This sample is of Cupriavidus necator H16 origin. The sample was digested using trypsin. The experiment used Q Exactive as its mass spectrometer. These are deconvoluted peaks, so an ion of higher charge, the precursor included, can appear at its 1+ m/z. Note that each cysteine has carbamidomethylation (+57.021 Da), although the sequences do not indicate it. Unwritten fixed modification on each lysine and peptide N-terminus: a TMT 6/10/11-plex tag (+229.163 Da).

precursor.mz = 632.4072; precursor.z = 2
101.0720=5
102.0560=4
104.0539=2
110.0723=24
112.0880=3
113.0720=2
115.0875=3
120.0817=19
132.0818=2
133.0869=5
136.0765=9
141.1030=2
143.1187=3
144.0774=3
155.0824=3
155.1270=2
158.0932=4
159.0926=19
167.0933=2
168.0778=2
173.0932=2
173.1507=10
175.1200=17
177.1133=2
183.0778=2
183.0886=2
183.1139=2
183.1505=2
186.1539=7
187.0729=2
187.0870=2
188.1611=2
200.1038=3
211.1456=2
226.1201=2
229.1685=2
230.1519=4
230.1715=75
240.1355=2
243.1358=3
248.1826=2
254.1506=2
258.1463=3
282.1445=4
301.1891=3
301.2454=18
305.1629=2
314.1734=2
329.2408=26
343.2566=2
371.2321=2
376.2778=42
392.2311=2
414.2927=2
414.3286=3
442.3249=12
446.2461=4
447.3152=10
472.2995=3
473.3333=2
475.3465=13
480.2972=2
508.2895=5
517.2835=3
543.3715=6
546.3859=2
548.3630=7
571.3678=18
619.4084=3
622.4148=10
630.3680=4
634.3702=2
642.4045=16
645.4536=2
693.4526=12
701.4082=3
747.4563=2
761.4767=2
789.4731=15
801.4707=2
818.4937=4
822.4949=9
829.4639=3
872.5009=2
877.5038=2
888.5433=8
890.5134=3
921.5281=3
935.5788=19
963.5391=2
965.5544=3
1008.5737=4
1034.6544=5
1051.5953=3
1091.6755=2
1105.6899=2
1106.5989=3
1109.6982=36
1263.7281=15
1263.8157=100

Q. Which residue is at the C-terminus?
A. Lysine [K].

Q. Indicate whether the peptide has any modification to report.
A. Nope.

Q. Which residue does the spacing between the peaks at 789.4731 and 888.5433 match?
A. The distance between the peaks is 99.0702, which fits the residue mass of valine (V), 99.0684.

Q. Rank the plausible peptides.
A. VLEAFVK
Posterior probability: 0.99

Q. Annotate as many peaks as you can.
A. 376.2778 = y1 | 475.3465 = y2 | 622.4148 = y3 | 693.4526 = y4 | 822.4949 = y5 | 935.5788 = y6 | 329.2408 = b1 | 442.3249 = b2 | 571.3678 = b3 | 642.4045 = b4 | 789.4731 = b5 | 888.5433 = b6 | 301.2454 = a1 | 414.3286 = a2 | 543.3715 = a3 | 761.4767 = a5 | 1263.8157 = prec | 314.1734 = int. LEA | 102.0560 = Imm-E | 120.0817 = Imm-F | 230.1715 = tag ion